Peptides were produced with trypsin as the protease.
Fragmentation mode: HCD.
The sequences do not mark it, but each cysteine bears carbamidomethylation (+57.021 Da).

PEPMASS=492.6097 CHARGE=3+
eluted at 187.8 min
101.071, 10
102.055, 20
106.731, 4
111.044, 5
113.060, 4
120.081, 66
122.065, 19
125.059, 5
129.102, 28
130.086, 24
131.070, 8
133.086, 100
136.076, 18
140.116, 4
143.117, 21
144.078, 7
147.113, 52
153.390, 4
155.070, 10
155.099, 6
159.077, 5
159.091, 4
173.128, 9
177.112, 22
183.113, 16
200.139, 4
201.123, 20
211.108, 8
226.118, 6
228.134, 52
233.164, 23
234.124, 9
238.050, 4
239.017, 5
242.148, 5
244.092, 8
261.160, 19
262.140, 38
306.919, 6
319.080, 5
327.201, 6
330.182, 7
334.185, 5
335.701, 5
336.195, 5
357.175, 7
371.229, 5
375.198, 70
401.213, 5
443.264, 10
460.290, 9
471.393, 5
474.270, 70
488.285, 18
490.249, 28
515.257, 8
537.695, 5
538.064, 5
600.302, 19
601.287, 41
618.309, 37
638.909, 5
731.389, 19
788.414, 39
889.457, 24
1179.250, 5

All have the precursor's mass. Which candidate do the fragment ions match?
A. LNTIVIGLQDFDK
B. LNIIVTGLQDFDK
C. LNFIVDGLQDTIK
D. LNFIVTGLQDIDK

Pick D, LNFIVTGLQDIDK.

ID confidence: 0.99
Ions assigned: immonium Q 101.07, immonium F 120.08, y1-H2O 129.10, y1-NH3 130.09, y1 147.11, int TG 159.08, int VT-CO 173.13, int VT-H2O 183.11, a2 200.14, int VT 201.12, b2-NH3 211.11, b2 228.13, int FI-CO 233.16, int LQ 242.15, int QD 244.09, int FI 261.16, y2 262.14, int LQD 357.18, int IVTG 371.23, b3 375.20, a4 460.29, int NFIV 474.27, b4 488.29, y4 490.25, y5-H2O 600.30, y5-NH3 601.29, y5 618.31, y6 731.39, y7 788.41, y8 889.46